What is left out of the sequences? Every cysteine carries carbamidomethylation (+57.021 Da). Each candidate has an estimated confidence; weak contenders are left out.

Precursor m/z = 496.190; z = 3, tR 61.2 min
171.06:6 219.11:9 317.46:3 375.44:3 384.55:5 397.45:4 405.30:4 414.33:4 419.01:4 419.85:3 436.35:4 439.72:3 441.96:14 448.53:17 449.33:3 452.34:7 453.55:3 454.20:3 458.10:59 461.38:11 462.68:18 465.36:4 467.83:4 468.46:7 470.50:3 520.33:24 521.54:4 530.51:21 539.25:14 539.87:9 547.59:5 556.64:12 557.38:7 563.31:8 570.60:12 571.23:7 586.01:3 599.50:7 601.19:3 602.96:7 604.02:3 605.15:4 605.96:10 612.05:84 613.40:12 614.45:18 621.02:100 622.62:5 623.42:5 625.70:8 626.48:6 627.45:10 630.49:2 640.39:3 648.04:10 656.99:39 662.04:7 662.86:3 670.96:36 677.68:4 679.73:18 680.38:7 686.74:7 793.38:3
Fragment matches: [(563.31, "y5"), (539.25, "y9^2+"), (621.02, "y10^2+ +Y"), (462.68, "b7^2+"), (520.33, "b8^2+ +D"), (614.45, "b10^2+ +MG"), (670.96, "b11^2+ +L"), (612.05, "y10-H2O^2+"), (219.11, "a2")]
Likeliest peptide: DMYSFLEDMGLK plus a calcium ion in place of two protons (+37.947 Da), site not determined (fairly high)
Protein: Alpha-2-macroglobulin (A2M, P01023)
Position in protein: 665-676
Organism: Homo sapiens
Neutral mass: 1485.548 Da

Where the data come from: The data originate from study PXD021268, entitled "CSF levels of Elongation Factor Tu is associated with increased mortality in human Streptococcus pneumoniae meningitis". Organism of origin: Homo sapiens. Experimental condition: material: cerebrospinal fluid; clinical group: pneumococcal meningitis; time: hospital admission, before antibiotics. For digestion, trypsin was used. The peptide ions were fragmented by CID; the mass spectrometer was LTQ Orbitrap. Fragments were measured at unit resolution, so match them within 0.5 m/z.